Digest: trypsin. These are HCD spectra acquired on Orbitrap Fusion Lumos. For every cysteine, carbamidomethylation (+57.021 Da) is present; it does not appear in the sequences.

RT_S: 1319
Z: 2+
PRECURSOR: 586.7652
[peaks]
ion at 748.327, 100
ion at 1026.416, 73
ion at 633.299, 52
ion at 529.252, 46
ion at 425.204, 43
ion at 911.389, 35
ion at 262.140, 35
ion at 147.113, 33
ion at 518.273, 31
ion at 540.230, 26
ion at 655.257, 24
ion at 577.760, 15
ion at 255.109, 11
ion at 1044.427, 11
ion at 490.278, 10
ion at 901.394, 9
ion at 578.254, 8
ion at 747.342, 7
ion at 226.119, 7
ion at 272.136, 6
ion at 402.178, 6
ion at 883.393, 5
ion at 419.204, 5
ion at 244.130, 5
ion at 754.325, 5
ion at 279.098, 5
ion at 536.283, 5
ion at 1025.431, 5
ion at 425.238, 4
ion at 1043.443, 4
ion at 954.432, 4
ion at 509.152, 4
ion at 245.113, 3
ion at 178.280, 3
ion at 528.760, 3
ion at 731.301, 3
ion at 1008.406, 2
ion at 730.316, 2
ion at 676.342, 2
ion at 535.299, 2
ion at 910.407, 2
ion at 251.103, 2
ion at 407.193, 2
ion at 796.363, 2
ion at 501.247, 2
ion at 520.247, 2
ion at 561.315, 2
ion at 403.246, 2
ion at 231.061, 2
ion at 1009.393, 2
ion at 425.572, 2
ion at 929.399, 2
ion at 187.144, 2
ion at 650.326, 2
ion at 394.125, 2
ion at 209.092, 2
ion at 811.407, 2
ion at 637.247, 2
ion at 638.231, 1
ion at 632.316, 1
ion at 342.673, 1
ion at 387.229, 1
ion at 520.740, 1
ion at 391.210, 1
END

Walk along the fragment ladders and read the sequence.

Precursor m/z 586.7652 at 2+ works out to 1171.516 Da neutral mass.

y series | from C-terminus | start H2O + H+ (19.018):
y1 147.113: +128.095 = K
y2 262.140: +115.027 = D
y3 425.204: +163.064 = Y
y4 540.230: +115.026 = D
y5 655.257: +115.027 = perhaps D
y6 754.325: +99.068 = V
y7 901.394: +147.069 = F
Intact peptide (MH+) less the final y ion: 271.13 = possibly D + R (order not shown)

In the b series, reading runs from the N-terminus and begins at a proton (1.007):
b2 272.136: +271.129 = possibly D + R (order not shown)
b3 419.204: +147.068 = F
b4 518.273: +99.069 = V
b5 633.299: +115.026 = perhaps D
b6 748.327: +115.028 = D
b7 911.389: +163.062 = Y
b8 1026.416: +115.027 = D
From the end of the b ladder to the whole peptide (MH+, less water): 128.10 = K

Putting the steps together: <271.129>FV<115.026>DYDK. This is not a full sequence.

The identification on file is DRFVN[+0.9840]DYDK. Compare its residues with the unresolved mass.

271.129 = DR (calculated 271.128)
115.026 = N[+0.9840] (calculated 115.027)
The peptide's calculated mass is 1171.515 Da.

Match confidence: 0.99
Matched peaks: 147.113: y1; 262.140: y2; 425.204: y3; 540.230: y4; 655.257: y5; 754.325: y6; 901.394: y7; 529.252: y8(2+); 272.136: b2; 419.204: b3; 518.273: b4; 633.299: b5; 748.327: b6; 911.389: b7; 1026.416: b8; 244.130: y2-H2O; 245.113: y2-NH3; 407.193: y3-H2O; 637.247: y5-H2O; 638.231: y5-NH3; 520.247: y8-H2O(2+); 520.740: y8-NH3(2+); 255.109: b2-NH3; 402.178: b3-NH3; 501.247: b4-NH3; 730.316: b6-H2O; 731.301: b6-NH3; 1008.406: b8-H2O; 1009.393: b8-NH3; 391.210: a3; 490.278: a4; 883.393: a7; 577.760: p-H2O(2+); 578.254: p-NH3(2+); 231.061: int N[+0.9840]D; 251.103: int DY-CO; 279.098: int DY; 394.125: int N[+0.9840]DY; 403.246: int RFV; 509.152: int N[+0.9840]DYD